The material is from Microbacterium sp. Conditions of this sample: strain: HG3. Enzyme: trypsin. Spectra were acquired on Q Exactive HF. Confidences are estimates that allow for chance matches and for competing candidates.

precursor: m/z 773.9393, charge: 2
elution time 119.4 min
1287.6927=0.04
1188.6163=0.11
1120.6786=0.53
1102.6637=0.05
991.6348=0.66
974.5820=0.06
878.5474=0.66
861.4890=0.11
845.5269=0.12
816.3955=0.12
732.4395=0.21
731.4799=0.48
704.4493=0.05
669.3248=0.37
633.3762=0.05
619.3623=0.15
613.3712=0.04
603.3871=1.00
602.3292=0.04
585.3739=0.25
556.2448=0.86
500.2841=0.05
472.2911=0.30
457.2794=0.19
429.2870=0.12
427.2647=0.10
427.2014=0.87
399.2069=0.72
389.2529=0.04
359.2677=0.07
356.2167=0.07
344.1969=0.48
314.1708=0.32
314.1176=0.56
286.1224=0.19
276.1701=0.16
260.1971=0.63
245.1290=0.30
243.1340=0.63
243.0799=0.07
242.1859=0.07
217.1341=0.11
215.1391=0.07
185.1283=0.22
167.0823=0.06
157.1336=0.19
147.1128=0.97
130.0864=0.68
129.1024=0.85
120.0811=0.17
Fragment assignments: 120.0811 = imm. F; 129.1024 = y1-H2O; 130.0864 = y1-NH3; 147.1128 = y1; 157.1336 = AL-CO internal; 185.1283 = AL internal; 215.1391 = LE-CO internal; 217.1341 = PF-CO internal; 242.1859 = y2-H2O; 243.0799 = b2; 243.1340 = LE internal; 245.1290 = PF internal; 260.1971 = y2; 276.1701 = FK internal; 286.1224 = a3; 314.1176 = b3; 314.1708 = ALE internal; 344.1969 = PFV internal; 356.2167 = LEL internal; 359.2677 = y3; 389.2529 = LFK internal; 399.2069 = a4; 427.2014 = b4; 457.2794 = PFVI internal; 472.2911 = KPFV internal; 556.2448 = b5; 603.3871 = y5; 669.3248 = b6; 731.4799 = y6; 816.3955 = b7; 878.5474 = y7; 991.6348 = y8; 1102.6637 = y9-H2O; 1120.6786 = y9; 1188.6163 = b10; 1287.6927 = b11
Putative peptide: [Gln->pyro-Glu]-QMALELFKPFVIK
Estimated probability: 99%
Chemical formula: C76H119N15O17S
Theoretical neutral mass: 1545.8629 Da
Precursor mass error: +0.7 ppm
Cleavages seen: 10 of 12
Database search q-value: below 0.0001
Observed mass: 1545.864 Da
Residues the ladder does not order: Q1-M2, P9-F10